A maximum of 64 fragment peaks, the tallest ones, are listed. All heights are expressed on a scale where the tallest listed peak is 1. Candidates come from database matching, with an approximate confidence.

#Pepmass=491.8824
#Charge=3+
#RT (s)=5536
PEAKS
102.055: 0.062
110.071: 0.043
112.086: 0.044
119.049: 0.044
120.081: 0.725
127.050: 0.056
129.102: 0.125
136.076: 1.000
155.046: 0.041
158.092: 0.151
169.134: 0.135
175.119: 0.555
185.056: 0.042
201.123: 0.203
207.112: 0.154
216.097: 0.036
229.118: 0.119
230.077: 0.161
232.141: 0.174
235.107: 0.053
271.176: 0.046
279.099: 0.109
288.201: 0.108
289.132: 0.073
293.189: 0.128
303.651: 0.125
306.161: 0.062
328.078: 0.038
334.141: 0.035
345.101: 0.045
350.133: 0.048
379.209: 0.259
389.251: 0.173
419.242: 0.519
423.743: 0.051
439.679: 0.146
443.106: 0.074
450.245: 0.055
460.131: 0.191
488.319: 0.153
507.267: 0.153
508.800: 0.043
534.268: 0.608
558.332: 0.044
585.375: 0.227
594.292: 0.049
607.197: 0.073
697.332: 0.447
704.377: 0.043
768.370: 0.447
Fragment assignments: 175.119 y1+ +R; 306.161 y2+ +M; 419.242 y3+ +I; 534.268 y4+ +D; 697.332 y5+ +Y; 768.370 y6+ +A; 230.077 b2+ +DN; 345.101 b3+ +D; 460.131 b4+ +D; 607.197 b5+ +F; 158.092 y1-NH3+; 289.132 y2-NH3+; 328.078 b3-NH3+; 443.106 b4-NH3+; 201.123 int DI-CO; 207.112 int AY-CO; 229.118 int DI; 235.107 int AY; 279.099 int YD; 350.133 int AYD; 112.086 immonium R-NH3; 120.081 immonium F; 136.076 immonium Y
Likeliest peptide: DNDDFVAYDIMR
Match confidence: high, 99%
Chemical formula: C63H92N16O23S
Monoisotopic mass: 1472.6242 Da
Mass error: +0.8 ppm
Matched intensity: 69%
Organism: Streptococcus mutans
Measured neutral mass: 1472.625 Da

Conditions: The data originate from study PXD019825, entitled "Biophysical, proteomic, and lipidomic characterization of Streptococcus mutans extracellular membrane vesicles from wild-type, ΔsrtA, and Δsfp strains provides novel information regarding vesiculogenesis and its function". The sample was sourced from Streptococcus mutans serotype C. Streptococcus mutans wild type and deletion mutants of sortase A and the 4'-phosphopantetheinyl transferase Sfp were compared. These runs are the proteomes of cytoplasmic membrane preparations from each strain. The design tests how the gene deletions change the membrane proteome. Sample conditions: material: cytoplasmic membrane; medium: Terleckyj defined medium; genotype: srtA deletion. Peptides were generated by digestion with trypsin. Acquisition instrument: Q Exactive HF.